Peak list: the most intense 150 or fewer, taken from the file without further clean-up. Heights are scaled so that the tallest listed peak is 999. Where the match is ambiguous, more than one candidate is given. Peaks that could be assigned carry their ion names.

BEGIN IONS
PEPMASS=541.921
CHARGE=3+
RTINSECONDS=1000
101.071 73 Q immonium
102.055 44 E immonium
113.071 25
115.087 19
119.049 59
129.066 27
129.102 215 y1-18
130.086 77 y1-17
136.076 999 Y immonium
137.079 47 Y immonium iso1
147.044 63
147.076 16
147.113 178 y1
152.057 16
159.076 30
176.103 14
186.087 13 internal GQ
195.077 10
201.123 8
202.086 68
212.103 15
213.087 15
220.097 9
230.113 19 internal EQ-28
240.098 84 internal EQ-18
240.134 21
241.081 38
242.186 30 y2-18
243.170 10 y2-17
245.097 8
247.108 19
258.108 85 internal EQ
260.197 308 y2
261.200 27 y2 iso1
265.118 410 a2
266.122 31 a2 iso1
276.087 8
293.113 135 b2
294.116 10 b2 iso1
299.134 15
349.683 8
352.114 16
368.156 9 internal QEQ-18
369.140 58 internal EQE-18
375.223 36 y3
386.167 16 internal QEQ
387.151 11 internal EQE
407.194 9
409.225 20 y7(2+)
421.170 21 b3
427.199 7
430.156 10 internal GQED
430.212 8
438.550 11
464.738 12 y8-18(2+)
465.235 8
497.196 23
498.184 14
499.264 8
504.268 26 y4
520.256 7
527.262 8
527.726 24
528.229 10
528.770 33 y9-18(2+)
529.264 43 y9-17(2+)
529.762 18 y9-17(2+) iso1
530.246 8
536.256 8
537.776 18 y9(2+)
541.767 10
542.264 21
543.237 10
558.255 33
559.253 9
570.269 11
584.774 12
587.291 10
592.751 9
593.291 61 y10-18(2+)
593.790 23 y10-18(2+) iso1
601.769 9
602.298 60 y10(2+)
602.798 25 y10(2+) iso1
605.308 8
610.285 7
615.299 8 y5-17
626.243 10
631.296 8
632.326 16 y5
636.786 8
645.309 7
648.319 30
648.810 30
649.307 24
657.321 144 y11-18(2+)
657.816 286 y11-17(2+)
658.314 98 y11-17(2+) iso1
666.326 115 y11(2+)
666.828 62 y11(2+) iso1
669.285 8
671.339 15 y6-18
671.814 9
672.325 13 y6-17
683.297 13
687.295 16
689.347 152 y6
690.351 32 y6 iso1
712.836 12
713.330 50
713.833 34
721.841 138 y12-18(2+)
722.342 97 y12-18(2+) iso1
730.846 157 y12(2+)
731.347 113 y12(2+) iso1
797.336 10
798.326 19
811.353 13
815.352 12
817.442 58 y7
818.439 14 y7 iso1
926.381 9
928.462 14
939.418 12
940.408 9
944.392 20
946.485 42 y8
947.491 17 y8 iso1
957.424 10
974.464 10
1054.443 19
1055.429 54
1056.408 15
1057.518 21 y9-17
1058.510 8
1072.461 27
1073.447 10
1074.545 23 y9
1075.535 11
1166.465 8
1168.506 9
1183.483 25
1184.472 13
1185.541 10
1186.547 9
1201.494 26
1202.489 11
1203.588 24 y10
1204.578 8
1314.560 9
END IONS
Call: YEQEQEKGQEDLK
Posterior probability: 99%
PTMs: none
Formula: C68H106N18O28
Monoisotopic mass: 1622.7424 Da
Backbone bonds with an ion: 12 of 12
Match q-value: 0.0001
Taxon: Homo sapiens
Neutral mass: 1622.741 Da

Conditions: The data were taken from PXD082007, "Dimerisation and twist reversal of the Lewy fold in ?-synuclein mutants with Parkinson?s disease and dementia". Sample organism: Homo sapiens. Sample conditions: material: brain; extract: sarkosyl-insoluble fraction; method: label-free LC-MS/MS, Q Exactive Plus. Proteolytic enzyme: trypsin. Frag. method: HCD.